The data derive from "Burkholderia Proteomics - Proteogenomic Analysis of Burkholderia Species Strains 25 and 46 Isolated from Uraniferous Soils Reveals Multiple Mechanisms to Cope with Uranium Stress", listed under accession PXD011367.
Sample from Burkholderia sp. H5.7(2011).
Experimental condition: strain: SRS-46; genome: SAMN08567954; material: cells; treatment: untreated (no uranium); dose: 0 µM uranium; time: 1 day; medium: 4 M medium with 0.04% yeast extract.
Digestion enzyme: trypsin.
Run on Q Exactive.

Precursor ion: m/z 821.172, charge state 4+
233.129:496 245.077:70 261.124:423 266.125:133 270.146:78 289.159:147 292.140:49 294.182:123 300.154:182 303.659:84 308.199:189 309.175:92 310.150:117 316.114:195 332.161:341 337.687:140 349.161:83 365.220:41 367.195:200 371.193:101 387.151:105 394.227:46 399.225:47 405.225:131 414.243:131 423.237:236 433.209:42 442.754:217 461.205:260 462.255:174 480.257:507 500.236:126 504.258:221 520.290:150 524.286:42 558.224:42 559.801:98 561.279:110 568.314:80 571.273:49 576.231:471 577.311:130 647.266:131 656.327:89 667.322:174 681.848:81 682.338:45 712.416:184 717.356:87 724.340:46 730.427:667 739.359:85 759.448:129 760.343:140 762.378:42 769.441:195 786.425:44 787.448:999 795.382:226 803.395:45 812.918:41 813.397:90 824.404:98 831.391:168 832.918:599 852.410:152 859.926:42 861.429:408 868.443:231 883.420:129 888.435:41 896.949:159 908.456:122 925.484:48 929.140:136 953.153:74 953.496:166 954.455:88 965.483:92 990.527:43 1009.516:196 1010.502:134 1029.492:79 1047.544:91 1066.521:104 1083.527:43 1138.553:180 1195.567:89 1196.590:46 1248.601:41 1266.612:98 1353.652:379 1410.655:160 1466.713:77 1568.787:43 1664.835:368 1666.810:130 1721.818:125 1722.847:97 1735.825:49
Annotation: {"367.20": "y3", "504.26": "y4", "667.32": "y5", "795.38": "y6", "908.46": "y7", "1009.52": "y8", "1138.55": "y9", "1266.61": "y10", "1353.65": "y11", "1466.71": "y12", "1664.84": "y14", "832.92": "y14^2", "868.44": "y15^2", "266.13": "b2", "480.26": "b4", "577.31": "b5", "289.16": "b5^2", "337.69": "b6^2", "787.45": "b7", "394.23": "b7^2", "442.75": "b8^2", "524.29": "b9^2", "559.80": "b10^2", "681.85": "b12^2", "717.36": "b13^2", "1248.60": "y10-18", "824.40": "y14-17^2", "859.93": "y15-17^2", "349.16": "b3-18", "769.44": "b7-18", "759.45": "a7", "233.13": "internal PY-28", "245.08": "internal ED", "261.12": "internal PY", "270.15": "internal APT", "300.15": "internal DAL", "308.20": "internal LPP", "316.11": "internal AED", "332.16": "internal PYA", "371.19": "internal DALA", "387.15": "internal AEDA", "399.23": "internal PTIS", "461.21": "internal PYAE", "568.31": "internal PPLPY", "576.23": "internal PYAED", "647.27": "internal PYAEDA", "656.33": "internal PTISQE"}
Proposed peptides:
#1 AH[+57.0215]TLPPLPYAEDALAPTISQETIQYHYGK - 55%
#2 [+57.0215]-AHTLPPLPYAEDALAPTISQETIQYHYGK - 15%
#3 another sequence or form - 30%
Observed mass: 3280.659 Da